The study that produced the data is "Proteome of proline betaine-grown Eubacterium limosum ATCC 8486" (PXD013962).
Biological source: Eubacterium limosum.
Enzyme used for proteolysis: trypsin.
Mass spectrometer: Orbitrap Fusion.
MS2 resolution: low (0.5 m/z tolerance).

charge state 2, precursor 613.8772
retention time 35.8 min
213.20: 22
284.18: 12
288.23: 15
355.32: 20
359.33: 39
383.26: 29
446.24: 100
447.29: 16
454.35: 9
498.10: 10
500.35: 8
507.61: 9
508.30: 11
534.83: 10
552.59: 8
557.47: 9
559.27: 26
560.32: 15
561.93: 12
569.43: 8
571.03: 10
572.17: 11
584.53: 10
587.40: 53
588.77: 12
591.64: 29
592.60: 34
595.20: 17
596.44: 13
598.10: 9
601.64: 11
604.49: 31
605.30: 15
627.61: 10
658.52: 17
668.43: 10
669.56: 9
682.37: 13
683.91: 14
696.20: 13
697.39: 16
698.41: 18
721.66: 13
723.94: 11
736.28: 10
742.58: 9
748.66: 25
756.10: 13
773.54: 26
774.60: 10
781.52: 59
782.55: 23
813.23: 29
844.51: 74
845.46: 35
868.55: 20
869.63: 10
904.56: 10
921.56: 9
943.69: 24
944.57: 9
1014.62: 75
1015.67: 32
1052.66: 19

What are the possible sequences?
1. IVAVADVLSALR [0.99]

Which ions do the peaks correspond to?
b2 = 213.20, b3 = 284.18, y2 = 288.23, a4 = 355.32, y3 = 359.33, b4 = 383.26, y4 = 446.24, y4+i = 447.29, b5 = 454.35, y11²⁺ = 557.47, y5 = 559.27, b6 = 569.43, prec-H2O²⁺ = 604.49, y6 = 658.52, b7 = 668.43, y7 = 773.54, y7+i = 774.60, b8 = 781.52, b8+i = 782.55, y8 = 844.51, y8+i = 845.46, b9 = 868.55, b9+i = 869.63, b10-H2O = 921.56, y9 = 943.69, y9+i = 944.57, y10 = 1014.62, y10+i = 1015.67, b11 = 1052.66

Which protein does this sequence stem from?
HDIG domain-containing protein (B2M23_02550, A0AAC9QRT1), residues 338 to 349 (not unique: other genes encoding it, 1).

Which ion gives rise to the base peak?
m/z: 446.24 | Ion: y4 | Description: the last 4 residues (SALR), charge 1+

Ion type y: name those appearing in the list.
y2, y3, y4, y5, y6, y7, y8, y9, y10 and y11.

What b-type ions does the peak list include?
b2, b3, b4, b5, b6, b7, b8, b9 and b11.